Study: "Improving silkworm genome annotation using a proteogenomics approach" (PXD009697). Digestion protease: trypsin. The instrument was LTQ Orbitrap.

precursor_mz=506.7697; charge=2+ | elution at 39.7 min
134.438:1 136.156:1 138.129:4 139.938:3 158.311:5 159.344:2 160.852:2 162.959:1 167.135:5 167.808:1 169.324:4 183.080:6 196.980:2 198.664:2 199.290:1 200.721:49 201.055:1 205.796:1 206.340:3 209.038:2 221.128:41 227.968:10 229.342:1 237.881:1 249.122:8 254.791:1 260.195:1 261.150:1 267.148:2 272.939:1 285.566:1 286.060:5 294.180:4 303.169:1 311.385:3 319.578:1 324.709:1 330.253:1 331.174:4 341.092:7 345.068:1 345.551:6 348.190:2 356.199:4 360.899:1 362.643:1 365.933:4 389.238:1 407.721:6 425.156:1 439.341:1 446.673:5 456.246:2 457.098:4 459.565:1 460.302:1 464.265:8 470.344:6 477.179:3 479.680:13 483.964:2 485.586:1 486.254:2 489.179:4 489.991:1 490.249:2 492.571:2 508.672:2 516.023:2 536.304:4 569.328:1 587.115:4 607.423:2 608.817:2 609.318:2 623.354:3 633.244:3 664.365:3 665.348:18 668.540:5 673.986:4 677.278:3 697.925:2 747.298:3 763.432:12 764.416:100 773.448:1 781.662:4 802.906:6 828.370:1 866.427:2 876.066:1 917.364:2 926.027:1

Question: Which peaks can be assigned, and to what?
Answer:
ion	m/z
y3+ +LQ[Deamidated]K	389.238
y4+ +F	536.304
y5+ +Q[Deamidated]	665.348
y6+ +V	764.416
y7++ +F	456.246
b2+ +TF	249.122
b3+ +V	348.190
b7+	866.427
a2+	221.128

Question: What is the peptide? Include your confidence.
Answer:
1. TFVQ[Deamidated]FLQ[Deamidated]K (very strong)